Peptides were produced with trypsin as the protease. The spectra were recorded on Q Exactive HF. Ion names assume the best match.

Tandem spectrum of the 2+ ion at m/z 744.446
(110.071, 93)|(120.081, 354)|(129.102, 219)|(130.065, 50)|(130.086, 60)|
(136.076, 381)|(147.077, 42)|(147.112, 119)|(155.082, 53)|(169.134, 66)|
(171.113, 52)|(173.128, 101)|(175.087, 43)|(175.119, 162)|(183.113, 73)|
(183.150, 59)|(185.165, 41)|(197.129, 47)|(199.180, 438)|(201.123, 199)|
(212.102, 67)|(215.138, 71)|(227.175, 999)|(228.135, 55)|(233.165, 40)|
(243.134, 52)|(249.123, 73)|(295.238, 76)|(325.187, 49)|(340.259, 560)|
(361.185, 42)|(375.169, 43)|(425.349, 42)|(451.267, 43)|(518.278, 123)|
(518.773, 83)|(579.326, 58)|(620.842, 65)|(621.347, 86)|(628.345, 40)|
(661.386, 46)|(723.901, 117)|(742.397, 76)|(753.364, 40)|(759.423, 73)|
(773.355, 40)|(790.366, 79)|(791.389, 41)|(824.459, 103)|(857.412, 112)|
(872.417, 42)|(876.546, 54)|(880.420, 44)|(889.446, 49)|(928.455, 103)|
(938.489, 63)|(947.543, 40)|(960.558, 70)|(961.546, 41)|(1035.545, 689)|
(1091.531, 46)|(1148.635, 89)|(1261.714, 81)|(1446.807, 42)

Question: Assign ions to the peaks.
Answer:
147.11	y1
661.39	y6
938.49	y8
1035.55	y9
518.28	y9(2+)
1148.64	y10
1261.71	y11
227.18	b2
340.26	b3
129.10	y1-18
130.09	y1-17
199.18	a2
212.10	internal PN
228.14	internal NL
325.19	internal LPN
136.08	immonium Y

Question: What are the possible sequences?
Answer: ILLLPNYTSNLVK [99%]
Likely also present: VNDNIILGAGGDYADYQYLR, charge 3, m/z 744.03; its peaks: y1 175.12, y3 451.27, y4 579.33, y6 857.41, y7 928.46